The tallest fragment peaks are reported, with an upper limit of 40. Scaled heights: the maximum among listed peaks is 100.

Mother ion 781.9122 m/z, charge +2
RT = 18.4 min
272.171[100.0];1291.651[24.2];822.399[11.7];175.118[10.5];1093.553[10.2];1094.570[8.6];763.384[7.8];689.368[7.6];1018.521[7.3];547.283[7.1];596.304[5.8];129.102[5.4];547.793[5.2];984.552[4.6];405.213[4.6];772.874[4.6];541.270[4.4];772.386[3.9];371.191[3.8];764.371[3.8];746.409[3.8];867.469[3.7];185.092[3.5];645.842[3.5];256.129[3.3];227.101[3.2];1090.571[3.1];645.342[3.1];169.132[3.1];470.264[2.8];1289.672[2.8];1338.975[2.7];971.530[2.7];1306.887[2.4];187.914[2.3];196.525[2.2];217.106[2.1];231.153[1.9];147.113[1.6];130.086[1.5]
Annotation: y1 = 175.12; b2-H2O = 185.09; int(PE) = 227.10; b3-H2O = 256.13; y2 = 272.17; b4 = 371.19; b5 = 470.26; y5 = 541.27; y10 2+ = 547.28; int(PTKPGD) = 596.30; y12 2+ = 645.34; y12 2+ M+1 = 645.84; y8 = 867.47; y10 = 1093.55; y12 = 1289.67; b13 = 1291.65
Top hit: TTAPVPEPTKPGDPR
Probability correct: 99%
Mods: none
Monoisotopic mass: 1561.8100 Da
Share of listed intensity explained: 65%
Cleavages seen: 7 of 14
From protein: Zinc finger CCCH domain-containing protein 18 (ZC3H18, Q86VM9)
Location: 652-666
Residues whose order the peaks leave open: T1-A3, P6-E7, P8-K10, P11-D13

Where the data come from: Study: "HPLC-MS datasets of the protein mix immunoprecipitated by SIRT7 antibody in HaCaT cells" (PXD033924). Sample species: Homo sapiens. Sample conditions: strain: HaCaT; material: keratinocyte cell lysate; medium: DMEM with 10% fetal bovine serum. Digestion enzyme: trypsin. Instrument: Orbitrap Fusion, HCD.